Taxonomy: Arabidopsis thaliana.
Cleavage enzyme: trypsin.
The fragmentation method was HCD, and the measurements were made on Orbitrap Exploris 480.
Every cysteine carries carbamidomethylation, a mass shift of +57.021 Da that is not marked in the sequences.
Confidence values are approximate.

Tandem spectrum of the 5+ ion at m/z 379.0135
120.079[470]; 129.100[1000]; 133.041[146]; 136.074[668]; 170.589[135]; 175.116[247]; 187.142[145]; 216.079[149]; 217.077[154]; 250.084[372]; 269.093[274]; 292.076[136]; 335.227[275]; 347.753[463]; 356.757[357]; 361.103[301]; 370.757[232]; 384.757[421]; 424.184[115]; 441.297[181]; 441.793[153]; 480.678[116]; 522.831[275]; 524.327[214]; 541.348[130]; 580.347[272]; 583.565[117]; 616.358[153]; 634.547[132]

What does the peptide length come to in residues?
Its length is 16 residues.

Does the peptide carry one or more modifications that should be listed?
No modifications to list.

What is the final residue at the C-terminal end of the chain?
Arginine, symbol R.

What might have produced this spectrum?
#1 CMLKGAADYLVKPLRR: 99%

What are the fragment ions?
ion	m/z
y1	175.116
y4	541.348
y5²⁺	335.227
y6²⁺	384.757
y7²⁺	441.297
y8²⁺	522.831
y9²⁺	580.347
b2	292.076
b8²⁺	424.184
y4-NH3	524.327
a1	133.041
imm(Y)	136.074